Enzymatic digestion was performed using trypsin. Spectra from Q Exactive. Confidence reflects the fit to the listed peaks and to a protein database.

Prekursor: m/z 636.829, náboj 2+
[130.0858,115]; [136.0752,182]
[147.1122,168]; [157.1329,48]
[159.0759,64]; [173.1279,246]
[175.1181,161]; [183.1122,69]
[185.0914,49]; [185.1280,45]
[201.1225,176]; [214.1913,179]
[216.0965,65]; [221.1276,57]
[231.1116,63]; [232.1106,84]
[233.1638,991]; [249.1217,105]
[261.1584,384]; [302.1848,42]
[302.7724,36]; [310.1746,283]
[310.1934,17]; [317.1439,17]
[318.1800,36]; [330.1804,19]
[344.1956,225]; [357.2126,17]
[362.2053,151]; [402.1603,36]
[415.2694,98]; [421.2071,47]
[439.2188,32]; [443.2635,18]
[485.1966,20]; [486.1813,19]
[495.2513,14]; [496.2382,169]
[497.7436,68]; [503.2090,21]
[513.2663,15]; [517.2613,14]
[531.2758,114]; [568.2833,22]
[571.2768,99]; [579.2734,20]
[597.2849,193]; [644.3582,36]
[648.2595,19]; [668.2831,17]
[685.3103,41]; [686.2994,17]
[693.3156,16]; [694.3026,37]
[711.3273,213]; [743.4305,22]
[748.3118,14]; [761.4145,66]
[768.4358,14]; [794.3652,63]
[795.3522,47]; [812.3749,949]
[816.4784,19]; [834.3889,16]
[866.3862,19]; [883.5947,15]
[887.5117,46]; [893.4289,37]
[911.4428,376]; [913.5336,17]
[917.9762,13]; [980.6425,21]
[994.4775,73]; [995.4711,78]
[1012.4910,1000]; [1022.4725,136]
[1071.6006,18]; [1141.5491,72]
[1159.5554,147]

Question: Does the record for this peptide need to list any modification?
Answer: No reportable modification.

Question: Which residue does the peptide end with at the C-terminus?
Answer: Lysine (K).

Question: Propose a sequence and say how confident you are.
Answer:
  LFTVTNTGEYK, probability 99%

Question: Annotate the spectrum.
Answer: 130.0858: y1-NH3+; 136.0752: immonium Y; 147.1122: y1+; 159.0759: int(TG); 173.1279: int(TV-CO); 183.1122: int(TV-H2O); 201.1225: int(TV); 216.0965: int(TN); 221.1276: int(FT-CO); 231.1116: int(FT-H2O); 233.1638: a2+; 249.1217: int(FT); 261.1584: b2+; 310.1746: y2+; 317.1439: int(TNT); 344.1956: b3-H2O+; 362.2053: b3+; 402.1603: int(NTGE); 421.2071: y3-H2O+; 439.2188: y3+; 443.2635: b4-H2O+; 496.2382: y4+; 497.7436: y9-H2O++; 571.2768: y10-H2O++; 579.2734: y5-H2O+; 597.2849: y5+; 693.3156: y6-H2O+; 694.3026: y6-NH3+; 711.3273: y6+; 794.3652: y7-H2O+; 795.3522: y7-NH3+; 812.3749: y7+; 893.4289: y8-H2O+; 911.4428: y8+; 994.4775: y9-H2O+; 995.4711: y9-NH3+; 1012.4910: y9+; 1141.5491: y10-H2O+; 1159.5554: y10+